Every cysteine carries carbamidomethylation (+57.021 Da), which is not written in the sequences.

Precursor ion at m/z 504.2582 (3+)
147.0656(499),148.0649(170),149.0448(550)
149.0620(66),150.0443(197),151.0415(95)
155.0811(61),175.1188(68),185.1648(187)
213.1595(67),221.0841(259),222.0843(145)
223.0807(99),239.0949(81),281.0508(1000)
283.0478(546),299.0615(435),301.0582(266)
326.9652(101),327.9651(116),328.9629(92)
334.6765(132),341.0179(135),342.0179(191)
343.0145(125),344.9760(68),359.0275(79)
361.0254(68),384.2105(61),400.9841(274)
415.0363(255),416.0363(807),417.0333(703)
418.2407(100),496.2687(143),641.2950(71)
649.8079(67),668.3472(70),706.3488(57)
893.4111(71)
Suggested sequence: VLNEHEGNISATAR (0.90)
Modified residues: none; Formula: C62H103N21O23; Monoisotopic mass: 1509.7536 Da; Precursor mass error: -0.5 ppm; Observed mass: 1509.753 Da; Order not shown by the fragments: N3-N8, I9-S10, A11-A13
Annotation:
m/z 175.1188: y1 +R
m/z 418.2407: y4 +ATA
m/z 649.8079: y12++
m/z 706.3488: y13++ +L
m/z 213.1595: b2 +VL
m/z 893.4111: b8
m/z 641.2950: y12-NH3++
m/z 185.1648: a2

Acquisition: Conditions of this sample: material: biological traces on historical clothing; extract: SDS-PAGE single band, trypsin digest. Enzyme used for proteolysis: trypsin. The peptides were measured on Orbitrap Astral.